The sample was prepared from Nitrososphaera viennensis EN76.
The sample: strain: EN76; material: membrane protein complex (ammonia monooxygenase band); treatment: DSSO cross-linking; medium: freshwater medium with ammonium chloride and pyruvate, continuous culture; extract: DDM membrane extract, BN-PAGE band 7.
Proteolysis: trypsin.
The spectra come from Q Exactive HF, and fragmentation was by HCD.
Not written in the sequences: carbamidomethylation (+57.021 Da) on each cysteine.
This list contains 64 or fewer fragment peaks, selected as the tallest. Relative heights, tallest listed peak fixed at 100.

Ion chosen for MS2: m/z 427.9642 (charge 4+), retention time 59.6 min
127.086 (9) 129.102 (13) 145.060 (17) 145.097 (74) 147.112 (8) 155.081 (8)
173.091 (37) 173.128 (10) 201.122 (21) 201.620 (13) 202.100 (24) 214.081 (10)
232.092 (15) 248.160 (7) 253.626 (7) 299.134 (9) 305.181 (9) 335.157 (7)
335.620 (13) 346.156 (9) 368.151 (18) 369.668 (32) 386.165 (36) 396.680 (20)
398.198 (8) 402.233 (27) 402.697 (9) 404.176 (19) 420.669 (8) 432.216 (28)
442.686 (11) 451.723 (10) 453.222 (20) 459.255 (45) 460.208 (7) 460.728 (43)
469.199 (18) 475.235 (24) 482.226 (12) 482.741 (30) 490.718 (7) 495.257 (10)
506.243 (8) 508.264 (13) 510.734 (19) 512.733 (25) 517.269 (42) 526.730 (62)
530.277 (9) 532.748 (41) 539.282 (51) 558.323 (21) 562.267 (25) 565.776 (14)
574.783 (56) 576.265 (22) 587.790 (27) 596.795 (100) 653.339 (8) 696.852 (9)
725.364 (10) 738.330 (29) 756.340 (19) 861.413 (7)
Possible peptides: not identified
Observed mass: 1707.828 Da